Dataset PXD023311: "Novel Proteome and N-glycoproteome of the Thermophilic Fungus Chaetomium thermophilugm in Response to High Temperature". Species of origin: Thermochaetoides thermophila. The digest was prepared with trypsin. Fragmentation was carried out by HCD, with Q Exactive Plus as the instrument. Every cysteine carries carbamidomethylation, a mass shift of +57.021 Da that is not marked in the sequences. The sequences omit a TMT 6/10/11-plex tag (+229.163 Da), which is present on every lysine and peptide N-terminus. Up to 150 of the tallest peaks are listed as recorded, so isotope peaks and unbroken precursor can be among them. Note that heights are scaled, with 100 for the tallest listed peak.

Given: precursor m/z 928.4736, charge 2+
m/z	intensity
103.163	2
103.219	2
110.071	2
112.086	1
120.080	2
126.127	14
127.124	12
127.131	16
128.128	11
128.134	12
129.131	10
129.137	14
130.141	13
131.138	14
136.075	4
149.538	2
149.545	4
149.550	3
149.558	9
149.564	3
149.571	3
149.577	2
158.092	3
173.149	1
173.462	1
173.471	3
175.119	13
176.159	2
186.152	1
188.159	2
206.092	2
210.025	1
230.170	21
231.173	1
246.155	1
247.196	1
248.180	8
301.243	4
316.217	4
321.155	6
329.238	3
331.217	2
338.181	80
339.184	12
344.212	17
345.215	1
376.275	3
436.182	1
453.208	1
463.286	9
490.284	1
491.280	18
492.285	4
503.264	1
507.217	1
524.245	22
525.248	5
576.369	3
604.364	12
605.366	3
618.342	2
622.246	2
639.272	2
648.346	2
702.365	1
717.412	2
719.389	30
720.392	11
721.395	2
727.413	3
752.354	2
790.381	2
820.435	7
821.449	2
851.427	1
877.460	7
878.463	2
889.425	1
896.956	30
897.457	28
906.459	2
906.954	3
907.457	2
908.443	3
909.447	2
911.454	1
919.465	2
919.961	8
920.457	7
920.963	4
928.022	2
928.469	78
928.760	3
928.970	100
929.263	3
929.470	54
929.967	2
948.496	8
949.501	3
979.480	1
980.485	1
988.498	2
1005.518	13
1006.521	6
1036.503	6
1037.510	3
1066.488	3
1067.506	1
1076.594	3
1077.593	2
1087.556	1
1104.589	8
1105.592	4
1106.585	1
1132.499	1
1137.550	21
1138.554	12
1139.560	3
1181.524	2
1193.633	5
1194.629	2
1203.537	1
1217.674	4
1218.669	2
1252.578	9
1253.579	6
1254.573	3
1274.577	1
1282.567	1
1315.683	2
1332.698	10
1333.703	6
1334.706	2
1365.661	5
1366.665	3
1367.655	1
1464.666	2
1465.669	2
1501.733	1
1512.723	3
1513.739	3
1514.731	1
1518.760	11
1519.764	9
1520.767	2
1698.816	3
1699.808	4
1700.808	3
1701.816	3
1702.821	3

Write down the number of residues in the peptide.
Residues: 15.

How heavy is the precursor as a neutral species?
It comes to 1854.933 Da, via (m/z − 1.00728) × 2.

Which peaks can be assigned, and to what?
112.086 [Imm-R-NH3] | 120.080 [Imm-F] | 126.127 [tag reporter] | 127.124 [tag reporter] | 127.131 [tag reporter] | 128.128 [tag reporter] | 128.134 [tag reporter] | 129.131 [tag reporter] | 129.137 [tag reporter] | 130.141 [tag reporter] | 131.138 [tag reporter] | 136.075 [Imm-Y] | 158.092 [y1-NH3] | 175.119 [y1] | 230.170 [cleaved tag] | 231.173 [cleaved tag iso1] | 316.217 [a1] | 321.155 [y2-NH3] | 338.181 [y2] | 339.184 [y2 iso1] | 344.212 [b1] | 345.215 [b1 iso1] | 436.182 [y3-NH3] | 453.208 [y3] | 463.286 [a2] | 491.280 [b2] | 492.285 [b2 iso1] | 507.217 [y4-NH3] | 524.245 [y4] | 525.248 [y4 iso1] | 576.369 [a3] | 604.364 [b3] | 605.366 [b3 iso1] | 622.246 [y5-NH3] | 639.272 [y5] | 702.365 [b4-NH3] | 719.389 [b4] | 720.392 [b4 iso1] | 721.395 [b4 iso2] | 752.354 [y6] | 820.435 [b5] | 851.427 [y7] | 877.460 [b6] | 878.463 [b6 iso1] | 908.443 [y8] | 909.447 [y8 iso1] | 919.465 [prec-H2O 2+] | 919.961 [prec-NH3 2+] | 920.457 [prec-NH3 2+ iso1] | 920.963 [prec-NH3 2+ iso2] | 928.469 [prec 2+] | 928.970 [prec 2+ iso1] | 929.470 [prec 2+ iso2] | 929.967 [prec 2+ iso3] | 948.496 [b7] | 949.501 [b7 iso1] | 979.480 [y9] | 980.485 [y9 iso1] | 988.498 [b8-NH3] | 1005.518 [b8] | 1006.521 [b8 iso1] | 1036.503 [y10] | 1037.510 [y10 iso1] | 1076.594 [a9] | 1077.593 [a9 iso1] | 1087.556 [b9-NH3] | 1104.589 [b9] | 1105.592 [b9 iso1] | 1106.585 [b9 iso2] | 1137.550 [y11] | 1138.554 [y11 iso1] | 1139.560 [y11 iso2] | 1217.674 [b10] | 1218.669 [b10 iso1] | 1252.578 [y12] | 1253.579 [y12 iso1] | 1254.573 [y12 iso2] | 1332.698 [b11] | 1333.703 [b11 iso1] | 1334.706 [b11 iso2] | 1365.661 [y13] | 1366.665 [y13 iso1] | 1501.733 [b13-NH3] | 1512.723 [y14] | 1513.739 [y14 iso1] | 1514.731 [y14 iso2] | 1518.760 [b13] | 1519.764 [b13 iso1] | 1520.767 [b13 iso2]

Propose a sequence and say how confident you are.
NFIDTGAGVIDADYR
Certainty: 99%

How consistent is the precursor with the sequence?
A theoretical m/z of 928.4730 puts the error at +0.6 ppm.

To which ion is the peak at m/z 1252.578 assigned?
m/z 1252.578 corresponds to y12, i.e. the last 12 residues (DTGAGVIDADYR), charge 1+.